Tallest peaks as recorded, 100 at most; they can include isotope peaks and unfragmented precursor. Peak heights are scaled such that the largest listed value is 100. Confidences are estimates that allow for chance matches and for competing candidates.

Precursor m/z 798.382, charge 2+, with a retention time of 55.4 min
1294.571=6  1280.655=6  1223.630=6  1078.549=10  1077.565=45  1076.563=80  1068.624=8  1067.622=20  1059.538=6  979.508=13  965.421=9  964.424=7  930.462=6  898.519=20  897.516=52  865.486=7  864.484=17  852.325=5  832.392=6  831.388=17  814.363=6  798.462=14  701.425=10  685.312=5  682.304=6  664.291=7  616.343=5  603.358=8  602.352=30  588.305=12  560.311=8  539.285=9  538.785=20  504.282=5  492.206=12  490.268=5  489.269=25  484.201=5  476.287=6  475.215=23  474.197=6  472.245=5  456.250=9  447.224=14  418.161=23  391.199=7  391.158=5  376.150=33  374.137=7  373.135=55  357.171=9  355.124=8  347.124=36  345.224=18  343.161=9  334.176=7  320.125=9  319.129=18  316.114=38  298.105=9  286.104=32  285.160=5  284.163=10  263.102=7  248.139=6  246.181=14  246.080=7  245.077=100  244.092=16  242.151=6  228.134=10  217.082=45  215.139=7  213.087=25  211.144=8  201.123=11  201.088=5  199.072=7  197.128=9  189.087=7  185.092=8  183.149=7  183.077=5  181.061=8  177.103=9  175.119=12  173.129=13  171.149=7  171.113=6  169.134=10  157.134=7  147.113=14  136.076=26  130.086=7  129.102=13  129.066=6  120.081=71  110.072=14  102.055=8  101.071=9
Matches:
#1 DEAGFPDYVLNEVK [very strong, 99%]
Modified residues: none
Formula: C72H106N16O25
Matched intensity: 57%
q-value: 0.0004
Taxon: Saccharomyces cerevisiae
Precursor neutral mass: 1594.749 Da
Order not fixed by the main ion series: D1-E2, N11-E12
Identified fragments:
AG-CO internal: 101.071
imm. E: 102.055
imm. F: 120.081
AG internal: 129.066
y1-H2O+: 129.102
y1-NH3+: 130.086
imm. Y: 136.076
y1+: 147.113
EA-H2O internal: 183.077
PD-CO internal: 185.092
EA internal: 201.088
PD internal: 213.087
a2+: 217.082
LN internal: 228.134
NE internal: 244.092
b2+: 245.077
b2+ 13C: 246.080
y2+: 246.181
b3-H2O+: 298.105
b3+: 316.114
NEV internal: 343.161
b4-H2O+: 355.124
b4+: 373.135
b4+ 13C: 374.137
PDY internal: 376.150
y4-NH3+: 472.245
y4+: 489.269
YVLN internal: 490.268
y9++: 538.785
y9++ 13C: 539.285
PDYVL internal: 588.305
y5+: 602.352
y5+ 13C: 603.358
y6+: 701.425
y7+: 864.484
y7+ 13C: 865.486
y8+: 979.508
y9-NH3+: 1059.538
y9+: 1076.563
y9+ 13C: 1077.565
y10+: 1223.630
y11+: 1280.655

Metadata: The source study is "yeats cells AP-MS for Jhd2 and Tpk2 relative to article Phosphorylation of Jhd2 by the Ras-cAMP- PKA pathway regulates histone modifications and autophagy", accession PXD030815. Sample source (organism): Saccharomyces cerevisiae. Recorded for this sample: material: affinity-purified protein complexes from cell lysate; medium: YPD rich medium; time: grown to OD600 1.0; extract: anti-FLAG or IgG bead affinity purification, on-bead trypsin digest. Proteolysis: trypsin. Fragmentation: HCD; instrument: Q Exactive HF.